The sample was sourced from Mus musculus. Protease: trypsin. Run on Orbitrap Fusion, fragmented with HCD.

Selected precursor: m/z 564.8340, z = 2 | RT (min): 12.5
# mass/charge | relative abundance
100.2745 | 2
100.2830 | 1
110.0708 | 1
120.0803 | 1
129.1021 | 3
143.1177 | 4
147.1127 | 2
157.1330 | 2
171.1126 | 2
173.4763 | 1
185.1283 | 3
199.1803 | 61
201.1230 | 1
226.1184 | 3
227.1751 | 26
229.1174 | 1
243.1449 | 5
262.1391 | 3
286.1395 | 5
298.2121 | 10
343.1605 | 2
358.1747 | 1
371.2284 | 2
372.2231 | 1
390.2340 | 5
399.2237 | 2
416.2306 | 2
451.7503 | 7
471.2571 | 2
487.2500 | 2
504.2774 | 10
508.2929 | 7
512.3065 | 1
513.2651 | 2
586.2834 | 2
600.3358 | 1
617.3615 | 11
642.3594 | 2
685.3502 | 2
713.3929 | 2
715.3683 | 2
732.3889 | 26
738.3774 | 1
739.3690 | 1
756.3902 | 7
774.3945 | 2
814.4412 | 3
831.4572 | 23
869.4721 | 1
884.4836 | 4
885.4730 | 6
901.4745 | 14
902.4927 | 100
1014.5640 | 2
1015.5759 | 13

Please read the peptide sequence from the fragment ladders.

The neutral mass is 1127.653 Da for the 2+ precursor at m/z 564.8340.

y fragments, read from the C-terminus, starting with one water and one proton (19.018):
y1 147.1127: +128.0949 = K
y2 262.1391: +115.0264 = D
y3 390.2340: +128.0949 = K
y4 504.2774: +114.0434 = N
y5 617.3615: +113.0841 = L/I
y6 732.3889: +115.0274 = D
y7 831.4572: +99.0683 = V
y8 902.4927: +71.0355 = A
y9 1015.5759: +113.0832 = L/I
The last y ion falls 113.08 short of MH+, which corresponds to L/I

Take a proton (1.007) as the start and read the b series from the N-terminus:
b2 227.1751: +226.1678 = a gap consistent with L/I + L/I
b3 298.2121: +71.0370 = A
b5 512.3065: +214.0944 = perhaps D + V (order unknown)

Spectrum assigned to IIAVDINKDK (calc. 1127.655 Da). The ladders do not distinguish L from I.

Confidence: 0.99
Annotated peaks: 129.1021 is y1-H2O | 143.1177 is int AV-CO | 147.1127 is y1 | 157.1330 is int IA-CO | 171.1126 is int AV | 185.1283 is int IA | 199.1803 is a2 | 201.1230 is int DI-CO | 227.1751 is b2 | 229.1174 is int DI | 243.1449 is int NK | 262.1391 is y2 | 286.1395 is int AVD | 298.2121 is b3 | 343.1605 is int DIN | 358.1747 is int NKD | 372.2231 is y3-H2O | 390.2340 is y3 | 399.2237 is int IAVD | 416.2306 is y7++ | 451.7503 is y8++ | 471.2571 is int DINK | 487.2500 is y4-NH3 | 504.2774 is y4 | 508.2929 is y9++ | 512.3065 is b5 | 600.3358 is y5-NH3 | 617.3615 is y5 | 715.3683 is y6-NH3 | 732.3889 is y6 | 831.4572 is y7 | 884.4836 is y8-H2O | 885.4730 is y8-NH3 | 902.4927 is y8 | 1015.5759 is y9